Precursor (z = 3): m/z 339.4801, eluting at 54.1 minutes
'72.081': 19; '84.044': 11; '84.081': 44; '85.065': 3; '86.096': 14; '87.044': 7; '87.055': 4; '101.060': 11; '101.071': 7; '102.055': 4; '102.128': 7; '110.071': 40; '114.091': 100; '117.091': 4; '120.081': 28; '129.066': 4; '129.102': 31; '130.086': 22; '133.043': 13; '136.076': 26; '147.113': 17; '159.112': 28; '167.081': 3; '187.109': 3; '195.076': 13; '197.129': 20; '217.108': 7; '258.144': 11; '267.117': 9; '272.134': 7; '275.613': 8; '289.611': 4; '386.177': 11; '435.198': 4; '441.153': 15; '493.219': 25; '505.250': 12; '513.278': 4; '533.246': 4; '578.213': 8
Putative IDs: {"(cam)-HMDHYEK": "25%", "H(cam)MDHYEK": "5%"}
The peaks do not settle the modification site.
Neutral mass: 1015.418 Da
Ion assignments (best match): 84.081: imm. K-NH3, 110.071: imm. H, 129.102: y1-H2O, 136.076: imm. Y, 130.086: y1-NH3, 147.113: y1, 441.153: b3, 84.044: imm. E-H2O, 258.144: y2-H2O, 578.213: b4, 102.055: imm. E, 289.611: b4²⁺

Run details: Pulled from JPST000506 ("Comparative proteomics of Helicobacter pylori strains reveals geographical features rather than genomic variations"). Sample conditions: organism: Helicobacter pylori. For digestion, trypsin was used.